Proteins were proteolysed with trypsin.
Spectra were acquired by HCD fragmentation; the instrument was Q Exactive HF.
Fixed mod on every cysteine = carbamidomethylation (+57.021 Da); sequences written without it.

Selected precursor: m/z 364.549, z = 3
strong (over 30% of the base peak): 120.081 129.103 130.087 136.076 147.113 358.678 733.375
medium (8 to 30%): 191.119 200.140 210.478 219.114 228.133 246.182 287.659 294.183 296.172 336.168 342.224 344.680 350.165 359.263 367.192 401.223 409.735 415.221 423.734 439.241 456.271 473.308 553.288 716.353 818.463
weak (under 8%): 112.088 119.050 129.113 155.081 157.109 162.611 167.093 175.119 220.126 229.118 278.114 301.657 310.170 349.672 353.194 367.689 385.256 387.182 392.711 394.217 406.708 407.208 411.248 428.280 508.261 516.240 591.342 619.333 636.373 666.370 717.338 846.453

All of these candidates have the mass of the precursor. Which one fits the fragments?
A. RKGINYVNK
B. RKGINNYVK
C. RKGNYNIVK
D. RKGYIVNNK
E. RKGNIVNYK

Candidate C, RKGNYNIVK.

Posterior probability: 99%
Peak identities:
- y1, 147.11
- y2, 246.18
- y3, 359.26
- y4, 473.31
- y5, 636.37
- b3, 342.22
- b4, 456.27
- b5, 619.33
- b5 2+, 310.17
- b6, 733.38
- b6 2+, 367.19
- b7, 846.45
- b7 2+, 423.73
- y1-H2O, 129.10
- y1-NH3, 130.09
- b3-H2O 2+, 162.61
- b4-NH3, 439.24
- b4-NH3 2+, 220.13
- b5-NH3 2+, 301.66
- b6-NH3, 716.35
- b6-NH3 2+, 358.68
- b7-NH3 2+, 415.22
- a1, 129.11
- a5, 591.34
- a7, 818.46
- internal NI-CO, 200.14
- internal NI, 228.13
- internal NY, 278.11
- imm(R-NH3), 112.09
- imm(Y), 136.08